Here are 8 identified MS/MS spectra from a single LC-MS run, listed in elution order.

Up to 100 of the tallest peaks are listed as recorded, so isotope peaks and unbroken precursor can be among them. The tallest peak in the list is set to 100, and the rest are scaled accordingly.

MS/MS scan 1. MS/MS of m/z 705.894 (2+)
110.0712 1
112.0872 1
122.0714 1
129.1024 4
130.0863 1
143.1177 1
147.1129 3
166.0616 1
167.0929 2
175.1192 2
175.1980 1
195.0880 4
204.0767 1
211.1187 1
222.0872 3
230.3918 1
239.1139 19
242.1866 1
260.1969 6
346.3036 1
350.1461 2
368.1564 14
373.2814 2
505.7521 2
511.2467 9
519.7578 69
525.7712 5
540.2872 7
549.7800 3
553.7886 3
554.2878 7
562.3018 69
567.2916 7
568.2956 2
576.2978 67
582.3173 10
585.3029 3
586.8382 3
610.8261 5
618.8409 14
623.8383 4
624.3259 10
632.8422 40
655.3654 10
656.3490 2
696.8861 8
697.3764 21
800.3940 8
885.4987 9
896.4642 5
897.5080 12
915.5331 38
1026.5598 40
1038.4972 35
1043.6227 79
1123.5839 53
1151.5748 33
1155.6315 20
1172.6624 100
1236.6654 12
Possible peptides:
1) THEKGRQSNILK (99%)
Identified fragments: y1 = 147.1129; y2 = 260.1969; y3 = 373.2814; y8 = 915.5331; y9 = 1043.6227; y10 = 1172.6624; y10^2 = 586.8382; y11^2 = 655.3654; b2 = 239.1139; b3 = 368.1564; b9 = 1038.4972; b9^2 = 519.7578; b10 = 1151.5748; b10^2 = 576.2978; b11^2 = 632.8422; y1-18 = 129.1024; y1-17 = 130.0863; y2-18 = 242.1866; y8-18 = 897.5080; y10-17 = 1155.6315; b3-18 = 350.1461; b9-17^2 = 511.2467; b10-18^2 = 567.2916; b11-18^2 = 623.8383; b11-17^2 = 624.3259; a2 = 211.1187; prec-18^2 = 696.8861; prec-17^2 = 697.3764; imm(H) = 110.0712; imm(R-17) = 112.0872

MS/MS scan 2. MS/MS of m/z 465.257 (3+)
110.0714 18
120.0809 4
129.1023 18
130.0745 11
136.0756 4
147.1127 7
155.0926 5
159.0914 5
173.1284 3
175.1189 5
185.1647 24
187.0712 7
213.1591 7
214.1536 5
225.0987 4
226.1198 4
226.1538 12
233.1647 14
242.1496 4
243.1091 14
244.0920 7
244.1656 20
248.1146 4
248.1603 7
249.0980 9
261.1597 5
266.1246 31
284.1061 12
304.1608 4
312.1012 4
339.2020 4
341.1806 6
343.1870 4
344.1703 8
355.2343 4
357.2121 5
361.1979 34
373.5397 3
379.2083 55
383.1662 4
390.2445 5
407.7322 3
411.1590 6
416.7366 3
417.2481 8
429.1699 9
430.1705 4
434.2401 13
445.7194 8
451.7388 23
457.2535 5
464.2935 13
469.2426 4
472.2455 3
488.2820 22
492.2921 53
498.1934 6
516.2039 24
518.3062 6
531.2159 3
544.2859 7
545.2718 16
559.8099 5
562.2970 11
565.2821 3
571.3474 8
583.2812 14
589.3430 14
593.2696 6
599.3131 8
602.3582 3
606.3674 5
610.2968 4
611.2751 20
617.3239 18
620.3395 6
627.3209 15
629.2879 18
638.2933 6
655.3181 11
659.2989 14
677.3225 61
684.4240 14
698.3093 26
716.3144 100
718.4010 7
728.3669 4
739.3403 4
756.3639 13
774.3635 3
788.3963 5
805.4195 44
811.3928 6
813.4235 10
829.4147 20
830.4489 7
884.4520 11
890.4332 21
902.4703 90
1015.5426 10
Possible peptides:
1) HQILPKDQWTK (99%)
Identified fragments: y1 = 147.1127; y2 = 248.1603; y3 = 434.2401; y4 = 562.2970; y5 = 677.3225; y6 = 805.4195; y7 = 902.4703; y7^2 = 451.7388; b2 = 266.1246; b3 = 379.2083; b4 = 492.2921; b5 = 589.3430; b7^2 = 416.7366; y1-18 = 129.1023; y4-18 = 544.2859; y4-17 = 545.2718; y6-17 = 788.3963; y10-17^2 = 620.3395; b2-18 = 248.1146; b2-17 = 249.0980; b3-18 = 361.1979; b7-18^2 = 407.7322; a4 = 464.2935; int(QI-28) = 214.1536; int(PK) = 226.1538; int(QI) = 242.1496; int(DQ) = 244.0920; int(PKD) = 341.1806; int(QIL) = 355.2343; int(DQW) = 430.1705; int(PKDQ) = 469.2426; int(DQWT) = 531.2159; int(PKDQW) = 655.3181; int(PKDQWT) = 756.3639; imm(H) = 110.0714; imm(W) = 159.0914

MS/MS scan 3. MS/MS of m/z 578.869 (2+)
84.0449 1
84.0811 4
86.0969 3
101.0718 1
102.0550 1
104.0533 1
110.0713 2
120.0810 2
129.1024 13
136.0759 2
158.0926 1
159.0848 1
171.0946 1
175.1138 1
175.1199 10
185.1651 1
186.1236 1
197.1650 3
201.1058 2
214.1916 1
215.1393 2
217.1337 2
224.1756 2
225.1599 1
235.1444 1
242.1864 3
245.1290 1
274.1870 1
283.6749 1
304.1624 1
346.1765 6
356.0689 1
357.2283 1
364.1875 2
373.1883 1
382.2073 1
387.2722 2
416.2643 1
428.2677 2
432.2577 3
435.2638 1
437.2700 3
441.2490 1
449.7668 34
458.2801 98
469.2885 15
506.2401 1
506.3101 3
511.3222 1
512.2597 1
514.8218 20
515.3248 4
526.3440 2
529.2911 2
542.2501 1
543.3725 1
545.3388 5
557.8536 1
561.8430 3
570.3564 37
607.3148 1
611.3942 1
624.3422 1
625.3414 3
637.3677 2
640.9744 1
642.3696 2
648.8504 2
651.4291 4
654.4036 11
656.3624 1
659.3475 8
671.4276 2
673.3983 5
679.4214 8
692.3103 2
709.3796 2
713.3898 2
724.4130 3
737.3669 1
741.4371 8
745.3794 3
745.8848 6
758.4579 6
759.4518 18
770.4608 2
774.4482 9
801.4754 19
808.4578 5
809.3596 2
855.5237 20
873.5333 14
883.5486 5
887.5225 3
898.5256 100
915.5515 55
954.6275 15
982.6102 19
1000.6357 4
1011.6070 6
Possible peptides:
1) KLPFQRLVR (99%)
Identified fragments: y1 = 175.1199; y2 = 274.1870; y3 = 387.2722; y4 = 543.3725; y5 = 671.4276; y7 = 915.5515; y7^2 = 458.2801; y8^2 = 514.8218; b2 = 242.1864; b6 = 770.4608; b7 = 883.5486; b8 = 982.6102; y1-17 = 158.0926; y4-17 = 526.3440; y5-17 = 654.4036; y6-17 = 801.4754; y7-17 = 898.5256; y7-17^2 = 449.7668; y8-17 = 1011.6070; y8-17^2 = 506.3101; b2-18 = 224.1756; b2-17 = 225.1599; b4-17^2 = 235.1444; a2 = 214.1916; a8 = 954.6275; prec-17^2 = 570.3564; int(PF-28) = 217.1337; int(PF) = 245.1290; int(PFQ) = 373.1883; int(PFQR) = 529.2911; int(PFQRL) = 642.3696; int(PFQRLV) = 741.4371; imm(Q-17) = 84.0449; imm(K-17) = 84.0811; imm(L/I) = 86.0969; imm(Q) = 101.0718; imm(F) = 120.0810; y8^2 iso1 = 515.3248

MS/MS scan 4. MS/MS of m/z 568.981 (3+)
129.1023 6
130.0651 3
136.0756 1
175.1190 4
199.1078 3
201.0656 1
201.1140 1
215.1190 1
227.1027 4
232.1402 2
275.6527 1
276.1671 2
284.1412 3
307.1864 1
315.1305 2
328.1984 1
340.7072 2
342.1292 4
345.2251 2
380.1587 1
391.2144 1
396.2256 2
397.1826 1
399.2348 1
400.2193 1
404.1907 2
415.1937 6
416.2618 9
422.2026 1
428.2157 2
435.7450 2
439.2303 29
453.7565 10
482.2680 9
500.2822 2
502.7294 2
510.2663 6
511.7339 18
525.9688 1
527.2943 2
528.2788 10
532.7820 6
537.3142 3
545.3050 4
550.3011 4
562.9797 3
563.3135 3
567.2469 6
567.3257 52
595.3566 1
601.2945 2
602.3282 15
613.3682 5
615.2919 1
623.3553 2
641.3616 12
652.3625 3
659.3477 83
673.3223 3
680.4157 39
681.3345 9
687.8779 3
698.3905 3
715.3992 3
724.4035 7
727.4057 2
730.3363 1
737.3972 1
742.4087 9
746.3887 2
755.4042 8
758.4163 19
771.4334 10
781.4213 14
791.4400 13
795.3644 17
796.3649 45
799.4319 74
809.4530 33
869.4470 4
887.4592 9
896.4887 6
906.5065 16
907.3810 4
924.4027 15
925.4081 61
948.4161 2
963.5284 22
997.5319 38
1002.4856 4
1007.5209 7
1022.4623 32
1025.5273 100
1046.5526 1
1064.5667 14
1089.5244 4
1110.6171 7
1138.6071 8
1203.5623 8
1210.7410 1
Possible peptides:
1) EERIITGPEIKYTR (99%)
Identified fragments: y1 = 175.1190; y2 = 276.1671; y3 = 439.2303; y4 = 567.3257; y5 = 680.4157; y5^2 = 340.7072; y6 = 809.4530; y7 = 906.5065; y7^2 = 453.7565; y8 = 963.5284; y8^2 = 482.2680; y9 = 1064.5667; y13^3 = 525.9688; b3 = 415.1937; b4 = 528.2788; b5 = 641.3616; b6 = 742.4087; b7 = 799.4319; b7^2 = 400.2193; b8 = 896.4887; b9 = 1025.5273; b10 = 1138.6071; y3-17 = 422.2026; y4-17 = 550.3011; y4-17^2 = 275.6527; y6-18 = 791.4400; y6-18^2 = 396.2256; b3-18 = 397.1826; b4-18 = 510.2663; b5-18 = 623.3553; b6-18 = 724.4035; b7-18 = 781.4213; b7-18^2 = 391.2144; b9-18 = 1007.5209; a4 = 500.2822; a5 = 613.3682; a7 = 771.4334; a9 = 997.5319; a10 = 1110.6171; prec-18^3 = 562.9797; int(PE-28) = 199.1078; int(PE) = 227.1027; int(ERI) = 399.2348; imm(Y) = 136.0756; prec-18^3 iso1 = 563.3135

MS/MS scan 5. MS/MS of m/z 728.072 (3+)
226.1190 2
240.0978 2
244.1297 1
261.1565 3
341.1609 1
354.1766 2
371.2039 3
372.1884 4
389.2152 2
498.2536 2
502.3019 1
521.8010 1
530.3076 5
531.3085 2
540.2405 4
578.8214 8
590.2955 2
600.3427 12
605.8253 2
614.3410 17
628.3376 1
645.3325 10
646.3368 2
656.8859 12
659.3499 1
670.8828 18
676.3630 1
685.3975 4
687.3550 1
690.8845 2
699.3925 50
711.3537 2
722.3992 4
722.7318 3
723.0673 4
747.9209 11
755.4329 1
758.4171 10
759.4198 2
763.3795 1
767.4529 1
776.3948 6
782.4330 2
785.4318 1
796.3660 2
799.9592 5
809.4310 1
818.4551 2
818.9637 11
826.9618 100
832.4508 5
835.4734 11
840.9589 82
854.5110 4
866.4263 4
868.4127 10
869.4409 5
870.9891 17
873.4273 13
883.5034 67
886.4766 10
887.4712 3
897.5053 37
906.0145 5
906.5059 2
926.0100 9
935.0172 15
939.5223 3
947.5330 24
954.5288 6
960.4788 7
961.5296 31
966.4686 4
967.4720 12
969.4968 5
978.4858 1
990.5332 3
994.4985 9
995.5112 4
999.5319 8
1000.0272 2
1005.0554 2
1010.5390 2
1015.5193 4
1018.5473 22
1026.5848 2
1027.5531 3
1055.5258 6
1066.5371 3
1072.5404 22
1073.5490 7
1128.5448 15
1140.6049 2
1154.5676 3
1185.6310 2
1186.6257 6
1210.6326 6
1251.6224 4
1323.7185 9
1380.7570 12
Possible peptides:
1) LRRQFAAQANAIGPWIQNK (99%)
Identified fragments: y2 = 261.1565; y3 = 389.2152; y4 = 502.3019; y6 = 785.4318; y9 = 1026.5848; b9^2 = 521.8010; b10^2 = 578.8214; b11^2 = 614.3410; b12^2 = 670.8828; b13^2 = 699.3925; b14^2 = 747.9209; b15^2 = 840.9589; b16^2 = 897.5053; b17^2 = 961.5296; b18^2 = 1018.5473; y2-17 = 244.1297; y3-18 = 371.2039; y3-17 = 372.1884; b6-17 = 755.4329; b8-17 = 954.5288; b11-17^2 = 605.8253; b12-17 = 1323.7185; b13-17 = 1380.7570; b13-17^2 = 690.8845; b15-17^2 = 832.4508; prec-17^3 = 722.3992; int(GPW) = 341.1609; prec-17^3 iso1 = 722.7318; prec-17^3 iso2 = 723.0673

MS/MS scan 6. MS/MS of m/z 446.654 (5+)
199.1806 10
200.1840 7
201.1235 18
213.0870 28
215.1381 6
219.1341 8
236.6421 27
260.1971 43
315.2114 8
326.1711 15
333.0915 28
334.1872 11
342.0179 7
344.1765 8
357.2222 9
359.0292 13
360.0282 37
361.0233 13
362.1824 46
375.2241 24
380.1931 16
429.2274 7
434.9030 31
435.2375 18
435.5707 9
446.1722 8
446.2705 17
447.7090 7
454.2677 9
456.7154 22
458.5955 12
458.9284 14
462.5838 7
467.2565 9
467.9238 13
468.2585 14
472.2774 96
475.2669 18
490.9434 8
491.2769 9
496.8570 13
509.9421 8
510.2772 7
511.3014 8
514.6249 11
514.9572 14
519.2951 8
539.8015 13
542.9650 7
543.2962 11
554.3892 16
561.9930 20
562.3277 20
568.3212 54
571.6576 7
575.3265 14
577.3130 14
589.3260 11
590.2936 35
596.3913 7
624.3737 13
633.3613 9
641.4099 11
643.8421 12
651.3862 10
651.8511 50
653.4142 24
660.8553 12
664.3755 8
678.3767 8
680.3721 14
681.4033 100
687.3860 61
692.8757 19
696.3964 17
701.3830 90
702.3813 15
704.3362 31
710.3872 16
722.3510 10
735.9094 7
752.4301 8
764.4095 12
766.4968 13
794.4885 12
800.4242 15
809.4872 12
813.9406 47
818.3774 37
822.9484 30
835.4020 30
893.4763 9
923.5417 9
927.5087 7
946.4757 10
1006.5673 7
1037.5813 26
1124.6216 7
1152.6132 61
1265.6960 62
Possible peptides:
1) ELHLDNNKLSRVPAGLPDLK (90%)
Identified fragments: y2 = 260.1971; y3 = 375.2241; y4 = 472.2774; y4^2 = 236.6421; b3 = 380.1931; b6 = 722.3510; b11^2 = 660.8553; b12^2 = 710.3872; b15^2 = 822.9484; y4-18 = 454.2677; y6-18 = 624.3737; y7-17 = 696.3964; b3-18 = 362.1824; b4-18 = 475.2669; b5-18 = 590.2936; b6-18 = 704.3362; b7-18 = 818.3774; b8-18 = 946.4757; b11-18^2 = 651.8511; b12-18^2 = 701.3830; b15-18^2 = 813.9406; a2 = 215.1381; int(LPD) = 326.1711; int(LSR) = 357.2222

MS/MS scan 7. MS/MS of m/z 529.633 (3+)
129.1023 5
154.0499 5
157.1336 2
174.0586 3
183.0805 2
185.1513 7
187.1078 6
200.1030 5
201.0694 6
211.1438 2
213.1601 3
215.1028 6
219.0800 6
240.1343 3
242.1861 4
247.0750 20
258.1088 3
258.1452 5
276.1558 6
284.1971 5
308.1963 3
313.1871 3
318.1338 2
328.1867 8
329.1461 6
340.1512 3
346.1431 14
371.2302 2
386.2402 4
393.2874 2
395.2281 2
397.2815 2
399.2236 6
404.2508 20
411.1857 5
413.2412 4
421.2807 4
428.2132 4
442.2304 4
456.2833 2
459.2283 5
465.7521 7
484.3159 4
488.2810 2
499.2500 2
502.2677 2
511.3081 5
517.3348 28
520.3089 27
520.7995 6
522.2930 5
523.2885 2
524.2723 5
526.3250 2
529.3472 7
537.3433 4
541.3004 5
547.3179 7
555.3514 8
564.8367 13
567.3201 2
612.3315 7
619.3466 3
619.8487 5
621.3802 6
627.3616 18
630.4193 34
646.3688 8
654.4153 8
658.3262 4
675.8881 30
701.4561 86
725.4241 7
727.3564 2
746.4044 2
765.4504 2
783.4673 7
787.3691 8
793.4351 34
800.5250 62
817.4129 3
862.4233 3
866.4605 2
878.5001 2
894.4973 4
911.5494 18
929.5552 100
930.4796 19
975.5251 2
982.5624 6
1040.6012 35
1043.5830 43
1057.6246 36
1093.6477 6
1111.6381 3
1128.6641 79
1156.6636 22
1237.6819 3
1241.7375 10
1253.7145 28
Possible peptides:
1) MDVLAQEVALLKEK (99%)
Identified fragments: y2 = 276.1558; y3 = 404.2508; y4 = 517.3348; y5 = 630.4193; y6 = 701.4561; y7 = 800.5250; y9 = 1057.6246; y10 = 1128.6641; y10^2 = 564.8367; y11 = 1241.7375; y11^2 = 621.3802; b2 = 247.0750; b3 = 346.1431; b4 = 459.2283; b6 = 658.3262; b7 = 787.3691; y1-18 = 129.1023; y2-18 = 258.1452; y3-18 = 386.2402; y8-18 = 911.5494; y8-18^2 = 456.2833; y9-17 = 1040.6012; y9-18^2 = 520.3089; y9-17^2 = 520.7995; y10-17 = 1111.6381; a2 = 219.0800; int(DV-28) = 187.1078; int(AQ) = 200.1030; int(VL) = 213.1601; int(DV) = 215.1028; int(LK) = 242.1861; int(QE) = 258.1088; int(VLA) = 284.1971; int(LAQ) = 313.1871; int(DVL) = 328.1867; int(AQE) = 329.1461; int(LKE) = 371.2302; int(VALL) = 397.2815; int(DVLA) = 399.2236; int(EVAL) = 413.2412; int(AQEV) = 428.2132; int(LAQE) = 442.2304; int(LLKE) = 484.3159

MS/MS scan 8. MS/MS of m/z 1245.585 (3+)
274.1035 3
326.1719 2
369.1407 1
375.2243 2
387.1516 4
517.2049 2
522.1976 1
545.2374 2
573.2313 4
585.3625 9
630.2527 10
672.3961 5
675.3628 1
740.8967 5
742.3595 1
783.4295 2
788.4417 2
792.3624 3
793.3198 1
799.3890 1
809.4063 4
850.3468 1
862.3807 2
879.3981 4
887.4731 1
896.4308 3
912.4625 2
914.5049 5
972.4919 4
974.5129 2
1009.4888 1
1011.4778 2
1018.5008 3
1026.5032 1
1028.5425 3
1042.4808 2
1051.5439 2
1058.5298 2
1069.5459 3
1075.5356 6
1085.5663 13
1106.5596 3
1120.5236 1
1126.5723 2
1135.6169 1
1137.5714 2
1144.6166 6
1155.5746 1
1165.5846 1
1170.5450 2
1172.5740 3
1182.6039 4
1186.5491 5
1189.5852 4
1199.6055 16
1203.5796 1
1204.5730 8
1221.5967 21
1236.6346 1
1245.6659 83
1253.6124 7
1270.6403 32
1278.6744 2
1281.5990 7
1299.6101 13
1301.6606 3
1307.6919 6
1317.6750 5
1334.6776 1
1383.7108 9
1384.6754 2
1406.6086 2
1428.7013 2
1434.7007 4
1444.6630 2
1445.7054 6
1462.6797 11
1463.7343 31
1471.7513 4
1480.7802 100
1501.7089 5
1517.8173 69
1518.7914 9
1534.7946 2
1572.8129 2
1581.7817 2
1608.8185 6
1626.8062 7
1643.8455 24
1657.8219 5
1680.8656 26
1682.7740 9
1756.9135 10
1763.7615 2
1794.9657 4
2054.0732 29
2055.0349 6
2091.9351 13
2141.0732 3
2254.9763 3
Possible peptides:
1) [Acetyl]-ASADWGYGSENGPDQWSKLYPIANGNNQSPIDIK (99%)
Identified fragments: y3 = 375.2243; y5 = 585.3625; y6 = 672.3961; y8 = 914.5049; y9 = 1028.5425; y10 = 1085.5663; y11 = 1199.6055; y12 = 1270.6403; y13 = 1383.7108; y14 = 1480.7802; y14^2 = 740.8967; y15 = 1643.8455; y16 = 1756.9135; y29^2 = 1581.7817; b4 = 387.1516; b5 = 573.2313; b6 = 630.2527; b7 = 793.3198; b8 = 850.3468; b19 = 2091.9351; b20 = 2254.9763; y7-17 = 783.4295; y12-17 = 1253.6124; y14-17 = 1463.7343; y15-17 = 1626.8062; y26-17^2 = 1434.7007; b4-18 = 369.1407; a5 = 545.2374; int(SAD) = 274.1035; int(PID) = 326.1719; int(DQWS) = 517.2049; int(DWGY) = 522.1976; int(PDQWSK) = 742.3595

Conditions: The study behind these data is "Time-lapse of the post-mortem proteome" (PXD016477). The sample was taken from Mus musculus. This study follows the proteome of the mouse mandible (dentary) through post-mortem time to see which cellular pathways persist or change after death. Dentaries from adult male mice kept at 21 °C after death were collected at 1, 3, 6, 24, 96, 168 and 720 h post-mortem, with three or four dentaries per time point, and compared by label-free spectral counting. Sample details: strain: CBB6F1; material: mandible (dentary); genotype: wild type; treatment: post-mortem at 21 °C; time: 24 h post-mortem. For digestion, trypsin was used. The measurements were made on Q Exactive.